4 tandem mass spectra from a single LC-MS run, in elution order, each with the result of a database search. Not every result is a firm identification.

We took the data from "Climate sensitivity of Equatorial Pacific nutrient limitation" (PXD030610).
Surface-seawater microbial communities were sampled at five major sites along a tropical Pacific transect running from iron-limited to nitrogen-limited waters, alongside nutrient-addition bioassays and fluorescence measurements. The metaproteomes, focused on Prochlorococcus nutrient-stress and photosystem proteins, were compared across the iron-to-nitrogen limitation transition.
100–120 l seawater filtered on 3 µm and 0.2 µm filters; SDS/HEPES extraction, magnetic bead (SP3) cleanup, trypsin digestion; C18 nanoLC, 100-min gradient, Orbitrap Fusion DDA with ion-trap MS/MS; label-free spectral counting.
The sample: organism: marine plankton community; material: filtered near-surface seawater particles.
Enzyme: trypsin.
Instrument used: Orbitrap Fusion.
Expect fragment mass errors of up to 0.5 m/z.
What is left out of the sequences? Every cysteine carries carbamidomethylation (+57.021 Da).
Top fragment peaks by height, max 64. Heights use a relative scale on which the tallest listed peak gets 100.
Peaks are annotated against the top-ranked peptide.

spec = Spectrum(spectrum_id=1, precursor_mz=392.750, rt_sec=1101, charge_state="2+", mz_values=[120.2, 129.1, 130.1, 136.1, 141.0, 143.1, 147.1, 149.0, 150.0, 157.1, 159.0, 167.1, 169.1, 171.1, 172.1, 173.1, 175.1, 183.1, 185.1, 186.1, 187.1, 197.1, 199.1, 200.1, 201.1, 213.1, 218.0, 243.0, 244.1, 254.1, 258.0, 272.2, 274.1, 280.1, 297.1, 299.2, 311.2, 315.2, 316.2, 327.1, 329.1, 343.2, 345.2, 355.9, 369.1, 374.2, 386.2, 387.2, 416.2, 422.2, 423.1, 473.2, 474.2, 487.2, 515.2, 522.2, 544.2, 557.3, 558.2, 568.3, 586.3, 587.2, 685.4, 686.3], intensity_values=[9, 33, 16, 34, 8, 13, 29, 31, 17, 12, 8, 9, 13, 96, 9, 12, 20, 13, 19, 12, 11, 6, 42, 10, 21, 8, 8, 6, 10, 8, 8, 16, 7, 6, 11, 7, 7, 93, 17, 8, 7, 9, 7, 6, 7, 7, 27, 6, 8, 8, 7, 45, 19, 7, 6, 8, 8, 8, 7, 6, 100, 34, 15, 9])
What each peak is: 147.1 is y1 +K, 244.1 is y2 +P, 315.2 is y3 +A, 416.2 is y4 +T, 487.2 is y5 +A, 586.3 is y6 +V, 685.4 is y7 +V, 343.2 is y7 2+, 199.1 is b2 +VV, 369.1 is b4 +VA, 129.1 is y1-H2O, 297.1 is y3-H2O, 568.3 is y6-H2O, 280.1 is b3-H2O, 171.1 is a2, 587.2 is y6 isotope
First choice: VVVATAPK
Estimated confidence: 0.95
Lower-ranked matches: none found
Modifications: none
Matched intensity: 46%

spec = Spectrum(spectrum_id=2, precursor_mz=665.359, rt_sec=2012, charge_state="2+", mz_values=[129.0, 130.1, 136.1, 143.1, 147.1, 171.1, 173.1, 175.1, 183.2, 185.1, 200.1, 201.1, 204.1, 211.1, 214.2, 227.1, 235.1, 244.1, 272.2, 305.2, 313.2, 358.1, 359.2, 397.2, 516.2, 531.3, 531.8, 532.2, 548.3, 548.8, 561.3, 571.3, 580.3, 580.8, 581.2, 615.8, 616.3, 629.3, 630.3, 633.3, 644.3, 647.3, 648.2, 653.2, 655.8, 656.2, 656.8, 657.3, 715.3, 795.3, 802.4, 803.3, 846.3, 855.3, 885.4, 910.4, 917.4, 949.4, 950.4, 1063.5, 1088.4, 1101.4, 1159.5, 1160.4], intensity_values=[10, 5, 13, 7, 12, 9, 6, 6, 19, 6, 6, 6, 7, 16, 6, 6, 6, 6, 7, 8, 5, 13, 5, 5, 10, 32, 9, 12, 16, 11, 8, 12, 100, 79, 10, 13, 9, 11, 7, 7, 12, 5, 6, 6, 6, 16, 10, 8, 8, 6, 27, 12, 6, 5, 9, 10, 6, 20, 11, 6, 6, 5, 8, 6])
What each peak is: nothing assigned
First choice: unidentified

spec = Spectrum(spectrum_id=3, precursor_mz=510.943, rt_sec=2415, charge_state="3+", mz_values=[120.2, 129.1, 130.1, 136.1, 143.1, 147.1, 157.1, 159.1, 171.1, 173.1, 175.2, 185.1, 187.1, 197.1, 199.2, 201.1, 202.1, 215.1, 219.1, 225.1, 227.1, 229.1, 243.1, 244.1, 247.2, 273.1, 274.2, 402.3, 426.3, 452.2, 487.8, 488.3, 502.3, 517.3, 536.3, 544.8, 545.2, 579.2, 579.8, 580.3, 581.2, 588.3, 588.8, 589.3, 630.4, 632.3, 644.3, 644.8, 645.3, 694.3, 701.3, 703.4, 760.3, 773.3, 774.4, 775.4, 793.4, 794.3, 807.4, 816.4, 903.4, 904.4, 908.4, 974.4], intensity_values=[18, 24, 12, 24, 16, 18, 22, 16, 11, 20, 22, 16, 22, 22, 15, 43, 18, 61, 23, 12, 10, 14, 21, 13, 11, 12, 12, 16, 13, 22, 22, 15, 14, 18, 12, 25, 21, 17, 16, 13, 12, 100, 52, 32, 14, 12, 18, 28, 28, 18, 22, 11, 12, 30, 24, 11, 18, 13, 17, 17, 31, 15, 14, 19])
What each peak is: 147.1 is y1 +K, 773.3 is y7, 243.1 is b2 +LE, 129.1 is y1-H2O, 227.1 is y2-NH3, 225.1 is b2-H2O, 215.1 is a2, 487.8 is y9 2+ or b9 2+, 644.8 is y12 2+ or b12 2+, 974.4 is b9 or y9
First choice: LEDAKSNESKGKPK
Estimated confidence: 0.95
Lower-ranked matches: none found
Modifications: none
Matched intensity: 19%

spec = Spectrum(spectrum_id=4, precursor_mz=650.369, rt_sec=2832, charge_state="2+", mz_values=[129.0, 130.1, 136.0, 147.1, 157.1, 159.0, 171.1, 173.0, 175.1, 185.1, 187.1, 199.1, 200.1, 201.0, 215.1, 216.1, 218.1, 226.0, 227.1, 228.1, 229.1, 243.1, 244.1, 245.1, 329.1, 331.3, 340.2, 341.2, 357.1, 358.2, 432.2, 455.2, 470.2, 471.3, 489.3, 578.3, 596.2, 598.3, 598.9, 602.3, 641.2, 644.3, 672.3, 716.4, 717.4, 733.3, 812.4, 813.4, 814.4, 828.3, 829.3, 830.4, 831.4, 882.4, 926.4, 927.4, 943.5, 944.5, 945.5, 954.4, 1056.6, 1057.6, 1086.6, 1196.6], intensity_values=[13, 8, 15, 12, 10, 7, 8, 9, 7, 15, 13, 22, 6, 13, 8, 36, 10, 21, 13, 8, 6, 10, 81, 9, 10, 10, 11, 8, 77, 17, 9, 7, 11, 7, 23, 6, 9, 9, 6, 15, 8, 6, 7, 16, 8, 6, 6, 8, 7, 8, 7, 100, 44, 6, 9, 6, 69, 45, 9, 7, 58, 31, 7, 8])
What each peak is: 175.1 is y1 +R, 830.4 is y7, 943.5 is y8 +I, 1056.6 is y9 +L, 244.1 is b2 +DQ, 357.1 is b3 +L, 470.2 is b4 +I, 828.3 is b7 +EKT, 157.1 is y1-H2O, 455.2 is y4-NH3, 812.4 is y7-H2O, 813.4 is y7-NH3, 926.4 is y8-NH3, 226.0 is b2-H2O, 340.2 is b3-NH3, 216.1 is a2, 329.1 is a3, 358.2 is b3 isotope, 831.4 is y7 isotope, 927.4 is y8-NH3 isotope, 944.5 is y8 isotope, 1057.6 is y9 isotope
First choice: DQLIEKTSIPR
Estimated confidence: 0.90
Lower-ranked matches: NELINNLGTIAK - 0.05
Modifications: none
Matched intensity: 62%